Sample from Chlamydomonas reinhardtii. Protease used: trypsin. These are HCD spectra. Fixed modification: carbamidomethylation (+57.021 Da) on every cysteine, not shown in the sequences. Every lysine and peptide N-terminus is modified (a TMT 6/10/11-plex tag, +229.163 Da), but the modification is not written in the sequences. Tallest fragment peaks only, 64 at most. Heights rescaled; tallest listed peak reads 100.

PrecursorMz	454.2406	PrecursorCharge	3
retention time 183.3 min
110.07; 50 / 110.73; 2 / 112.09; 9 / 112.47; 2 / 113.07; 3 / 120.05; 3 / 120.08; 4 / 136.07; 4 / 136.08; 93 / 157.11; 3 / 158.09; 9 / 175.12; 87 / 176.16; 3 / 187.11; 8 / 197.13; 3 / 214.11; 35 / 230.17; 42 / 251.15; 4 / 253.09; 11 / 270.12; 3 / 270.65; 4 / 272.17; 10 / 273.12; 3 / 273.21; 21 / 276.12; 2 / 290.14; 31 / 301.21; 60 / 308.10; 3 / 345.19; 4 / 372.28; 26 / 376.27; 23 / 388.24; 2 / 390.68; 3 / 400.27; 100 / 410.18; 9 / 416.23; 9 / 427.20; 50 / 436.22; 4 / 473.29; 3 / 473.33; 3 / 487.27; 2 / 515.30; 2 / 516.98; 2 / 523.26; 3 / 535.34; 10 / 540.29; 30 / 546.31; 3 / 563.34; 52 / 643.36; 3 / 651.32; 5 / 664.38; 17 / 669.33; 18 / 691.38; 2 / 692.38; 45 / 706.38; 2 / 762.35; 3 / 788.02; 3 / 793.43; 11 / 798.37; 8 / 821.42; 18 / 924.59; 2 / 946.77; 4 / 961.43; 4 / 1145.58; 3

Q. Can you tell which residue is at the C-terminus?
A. Arginine, symbol R.

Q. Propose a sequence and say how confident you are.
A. AVYEELHDR 0.99

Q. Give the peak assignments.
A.
- b2, 400.27
- imm(Y), 136.08
- y1, 175.12
- b1, 301.21
- b3, 563.34
- imm(H), 110.07
- y3, 427.20
- b4, 692.38
- intact tag, 230.17
- y3^2+, 214.11
- y2, 290.14
- y4, 540.29
- a2, 372.28
- a1, 273.21
- b5, 821.42
- y5, 669.33
- a4, 664.38
- a5, 793.43
- HD internal, 253.09
- a3, 535.34
- y3-NH3, 410.18
- imm(R-NH3), 112.09
- y1-NH3, 158.09
- y6, 798.37
- y5-H2O, 651.32
- y4^2+, 270.65
- y7, 961.43
- LH internal, 251.15
- y4-NH3, 523.26
- y2-NH3, 273.12
- y1-H2O, 157.11
- y6-H2O^2+, 390.68

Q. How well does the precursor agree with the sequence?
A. The calculated value is m/z 454.2401, and the resulting error is +1.0 ppm.

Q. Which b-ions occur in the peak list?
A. b1, b2, b3, b4 and b5.